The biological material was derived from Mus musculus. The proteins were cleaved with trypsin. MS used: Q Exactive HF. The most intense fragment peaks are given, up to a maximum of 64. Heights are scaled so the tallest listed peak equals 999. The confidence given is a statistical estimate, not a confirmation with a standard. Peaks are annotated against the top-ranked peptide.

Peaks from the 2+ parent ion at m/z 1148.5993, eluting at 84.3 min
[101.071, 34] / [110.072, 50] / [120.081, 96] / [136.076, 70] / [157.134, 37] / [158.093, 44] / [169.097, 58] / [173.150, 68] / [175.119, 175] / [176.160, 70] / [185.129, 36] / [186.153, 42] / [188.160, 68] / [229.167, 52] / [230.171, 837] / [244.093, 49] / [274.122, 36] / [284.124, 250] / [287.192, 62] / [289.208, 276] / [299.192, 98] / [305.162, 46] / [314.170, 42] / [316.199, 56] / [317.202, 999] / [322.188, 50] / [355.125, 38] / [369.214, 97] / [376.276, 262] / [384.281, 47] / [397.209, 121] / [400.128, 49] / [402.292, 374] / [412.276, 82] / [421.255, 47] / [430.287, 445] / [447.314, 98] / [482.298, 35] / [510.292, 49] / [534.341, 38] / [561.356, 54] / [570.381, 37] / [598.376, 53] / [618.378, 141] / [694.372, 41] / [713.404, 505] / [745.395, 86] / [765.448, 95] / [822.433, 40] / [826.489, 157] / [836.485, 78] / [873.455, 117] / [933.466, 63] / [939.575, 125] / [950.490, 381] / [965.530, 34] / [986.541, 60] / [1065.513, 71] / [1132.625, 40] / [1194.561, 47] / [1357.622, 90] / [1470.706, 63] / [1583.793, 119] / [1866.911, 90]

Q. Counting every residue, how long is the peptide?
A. 17 residues in total.

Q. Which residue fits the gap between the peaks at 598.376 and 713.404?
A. The separation is 115.028, consistent with aspartate (D) at residue mass 115.027.

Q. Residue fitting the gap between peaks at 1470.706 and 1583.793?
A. The residue mass of leucine or isoleucine (L/I) is 113.084, which matches the gap of 113.087.

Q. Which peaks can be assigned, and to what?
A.
ion	m/z
b1+	317.202
whole tag	230.171
b5+	713.404
b2+	430.287
y7+	950.490
a2+	402.292
a1+	289.208
internal PAD	284.124
y1+	175.119
b6+	826.489
b7+	939.575
internal LPAD	397.209
y12+	1583.793
immonium F	120.081
y10+	1357.622
y15+	1866.911
b2-H2O+	412.276
y8+	1065.513
immonium Y	136.076
y11+	1470.706
y7-NH3+	933.466
internal PA	169.097
b4+	598.376
y2+	322.188
internal DQ	244.093
internal PADIL	510.292
y3+	421.255
y9+	1194.561
y2-NH3+	305.162
y1-NH3+	158.093
y5+	694.372
y6+	822.433
y4+	534.341
a4+	570.381
internal C[Carbamidomethyl]L	274.122
immonium Q	101.071

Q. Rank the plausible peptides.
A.
- [TMT6plex]-SLPADILYEDQQC[Carbamidomethyl]LVFR 99%

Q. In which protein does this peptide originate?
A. Adenosine 5'-monophosphoramidase HINT2 (Hint2, Q9D0S9), residues 63 to 79.

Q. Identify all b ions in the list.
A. b1, b2, b4, b5, b6 and b7.

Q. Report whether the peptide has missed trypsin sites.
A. No, none.